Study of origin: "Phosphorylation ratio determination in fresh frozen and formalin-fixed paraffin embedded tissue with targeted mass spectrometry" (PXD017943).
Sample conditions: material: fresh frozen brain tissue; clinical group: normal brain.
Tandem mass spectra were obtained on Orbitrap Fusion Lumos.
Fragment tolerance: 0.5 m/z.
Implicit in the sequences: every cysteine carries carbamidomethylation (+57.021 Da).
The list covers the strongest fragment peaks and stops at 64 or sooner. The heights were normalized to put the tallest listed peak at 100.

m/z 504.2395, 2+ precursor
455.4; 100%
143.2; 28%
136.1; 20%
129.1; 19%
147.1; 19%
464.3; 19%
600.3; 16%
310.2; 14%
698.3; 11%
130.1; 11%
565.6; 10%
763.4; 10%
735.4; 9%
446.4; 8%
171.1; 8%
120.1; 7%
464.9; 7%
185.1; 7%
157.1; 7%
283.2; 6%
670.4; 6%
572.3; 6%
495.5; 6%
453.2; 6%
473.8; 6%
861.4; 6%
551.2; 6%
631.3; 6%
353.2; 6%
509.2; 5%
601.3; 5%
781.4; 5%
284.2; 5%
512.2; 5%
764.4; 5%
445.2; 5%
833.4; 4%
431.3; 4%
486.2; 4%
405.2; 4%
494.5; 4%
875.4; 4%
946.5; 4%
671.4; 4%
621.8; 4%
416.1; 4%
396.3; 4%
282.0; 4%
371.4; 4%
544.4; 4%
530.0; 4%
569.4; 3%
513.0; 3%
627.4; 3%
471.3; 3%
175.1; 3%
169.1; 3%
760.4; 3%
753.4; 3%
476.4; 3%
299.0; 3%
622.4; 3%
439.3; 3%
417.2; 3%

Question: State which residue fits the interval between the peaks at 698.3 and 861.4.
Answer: The gap amounts to 163.1; the matching residue is tyrosine (Y) at residue mass 163.1.

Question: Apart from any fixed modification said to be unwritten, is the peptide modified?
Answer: Reportable modification: yes; phosphorylation on S3.

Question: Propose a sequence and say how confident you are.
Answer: RGS(ph)LGFYK - confident, 99%

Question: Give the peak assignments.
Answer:
- parent-98^2, 455.4
- immonium Y, 136.1
- a1 or y1-18, 129.1
- y1, 147.1
- b6-98, 600.3
- y2, 310.2
- b6, 698.3
- b7-98, 763.4
- immonium F, 120.1
- b3-98, 283.2
- b5-98, 453.2
- b7, 861.4
- b5, 551.2
- a3, 353.2
- b6-98 M+1, 601.3
- b7-98 M+1, 764.4
- b4-98, 396.3
- y5, 627.4
- y7-98, 753.4
- y3-18, 439.3

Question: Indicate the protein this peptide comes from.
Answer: Spectrin beta chain, non-erythrocytic 2 (SPTBN2, O15020), residues 2252 to 2259.

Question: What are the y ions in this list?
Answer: y1, y2 and y5.